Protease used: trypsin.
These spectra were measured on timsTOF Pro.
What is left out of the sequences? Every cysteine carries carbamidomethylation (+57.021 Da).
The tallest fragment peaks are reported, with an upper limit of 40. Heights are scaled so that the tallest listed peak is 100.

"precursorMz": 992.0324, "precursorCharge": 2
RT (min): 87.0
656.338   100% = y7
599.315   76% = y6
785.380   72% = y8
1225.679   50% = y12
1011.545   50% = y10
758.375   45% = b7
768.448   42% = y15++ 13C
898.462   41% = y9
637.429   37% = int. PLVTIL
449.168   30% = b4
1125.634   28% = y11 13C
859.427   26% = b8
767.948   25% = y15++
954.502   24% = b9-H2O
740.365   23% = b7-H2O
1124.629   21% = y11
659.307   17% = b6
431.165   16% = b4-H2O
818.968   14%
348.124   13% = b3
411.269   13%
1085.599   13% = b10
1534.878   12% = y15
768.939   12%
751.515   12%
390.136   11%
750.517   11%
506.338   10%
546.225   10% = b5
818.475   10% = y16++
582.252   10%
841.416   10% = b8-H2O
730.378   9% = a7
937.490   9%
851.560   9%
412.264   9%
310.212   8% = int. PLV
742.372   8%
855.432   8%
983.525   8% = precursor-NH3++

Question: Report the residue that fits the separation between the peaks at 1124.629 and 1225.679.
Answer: That is a gap of 101.050, so it matches threonine (T) (residue mass 101.048).

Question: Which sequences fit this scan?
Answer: SEMTPLVTILIEGPPNSGK
How sure: firm, 99%

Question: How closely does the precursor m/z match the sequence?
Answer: The calculated m/z comes out at 992.0270, for an error of +5.5 ppm.

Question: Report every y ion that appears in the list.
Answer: y6, y7, y8, y9, y10, y11, y12, y15 and y16.

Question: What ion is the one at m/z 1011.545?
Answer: Ion: y10. m/z: 1011.545. Corresponds to the last 10 residues (LIEGPPNSGK), charge 1+.